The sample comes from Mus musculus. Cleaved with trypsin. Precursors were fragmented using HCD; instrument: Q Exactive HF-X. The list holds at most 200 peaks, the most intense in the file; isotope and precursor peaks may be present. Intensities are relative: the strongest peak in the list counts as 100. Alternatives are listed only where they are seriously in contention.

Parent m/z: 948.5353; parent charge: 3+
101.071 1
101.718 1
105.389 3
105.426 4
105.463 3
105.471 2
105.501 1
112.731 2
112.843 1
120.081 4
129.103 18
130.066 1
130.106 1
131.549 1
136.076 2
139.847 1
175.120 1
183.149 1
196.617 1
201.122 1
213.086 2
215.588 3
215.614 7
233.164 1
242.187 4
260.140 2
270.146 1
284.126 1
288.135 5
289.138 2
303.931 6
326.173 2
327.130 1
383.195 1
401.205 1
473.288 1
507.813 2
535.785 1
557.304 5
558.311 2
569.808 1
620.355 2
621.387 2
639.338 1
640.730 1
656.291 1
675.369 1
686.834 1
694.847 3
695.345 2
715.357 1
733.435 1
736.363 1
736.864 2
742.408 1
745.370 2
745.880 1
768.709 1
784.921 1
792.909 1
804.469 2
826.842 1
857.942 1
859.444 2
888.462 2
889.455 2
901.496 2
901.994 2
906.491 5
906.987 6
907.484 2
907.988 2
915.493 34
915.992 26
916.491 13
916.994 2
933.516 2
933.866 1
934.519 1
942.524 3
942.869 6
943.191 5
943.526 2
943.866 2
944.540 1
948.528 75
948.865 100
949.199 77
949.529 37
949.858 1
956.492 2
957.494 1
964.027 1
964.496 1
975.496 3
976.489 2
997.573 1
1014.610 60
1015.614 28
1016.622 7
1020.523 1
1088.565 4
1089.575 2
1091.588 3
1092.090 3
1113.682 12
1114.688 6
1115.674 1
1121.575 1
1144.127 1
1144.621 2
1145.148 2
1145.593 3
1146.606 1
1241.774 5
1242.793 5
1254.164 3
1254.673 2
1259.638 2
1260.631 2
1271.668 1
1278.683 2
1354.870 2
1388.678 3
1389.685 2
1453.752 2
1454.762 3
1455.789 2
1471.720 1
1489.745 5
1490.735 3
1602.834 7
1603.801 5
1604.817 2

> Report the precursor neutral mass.
2842.584 Da, where the mass equals 3 times (m/z − 1.00728).

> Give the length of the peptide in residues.
Residue count: 26.

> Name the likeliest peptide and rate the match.
[+42.0106]-ASTVRPSFSLGNETLKVPLALFALNR
Estimated confidence: high

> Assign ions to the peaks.
precursor 3+ isotope 948.865, precursor 3+ 2nd isotope 949.199, precursor 3+ 948.528, y9 1014.610, precursor 3+ 3rd isotope 949.529, b17 2+ 915.493, y9 isotope 1015.614, b17 2+ isotope 915.992, b17 2+ 2nd isotope 916.491, y10 1113.682, y9 2nd isotope 1016.622, b15 1602.834, b17-NH3 2+ 906.987, precursor-NH3 3+ 942.869, y10 isotope 1114.688, y11 1241.774, b5 557.304, b17-H2O 2+ 906.491, b14 1489.745, b10 1088.565, imm(F) 120.081, internal LK 242.187, b14 isotope 1490.735, b13 2+ 694.847, b13 1388.678, b11 1145.593, b9 975.496, precursor-H2O 3+ 942.524, b17 2+ 3rd isotope 916.994, b8 888.462, b14 2+ 745.370, y9 2+ 507.813, y21 2+ isotope 1144.621, b12 1259.638, b13 isotope 1389.685, b13 2+ isotope 695.345, b14-NH3 2+ 736.864, y11 2+ 621.387, y5 620.355, b10 isotope 1089.575, b17-NH3 2+ isotope 907.484, b5 isotope 558.311, y12 1354.870, b12 isotope 1260.631, b17-NH3 2+ 2nd isotope 907.988, y7 804.469, y4 473.288, b18 2+ 964.027, b4-H2O 383.195, b14-H2O 1471.720, b11 isotope 1146.606, b14-H2O 2+ 736.363, y1 175.120, y21 2+ 1144.127, y9-NH3 997.573, b3-H2O 284.126, b4 401.205, internal TV 201.122, b15-H2O 2+ 792.909, b5-H2O 2+ 270.146, y6 733.435, b10-H2O 2+ 535.785

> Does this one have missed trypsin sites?
1 (after K16).

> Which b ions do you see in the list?
b4, b5, b8, b9, b10, b11, b12, b13, b14, b15, b17 and b18.

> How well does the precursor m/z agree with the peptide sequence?
The theoretical value, m/z 948.5308, yields a relative error of +4.8 ppm.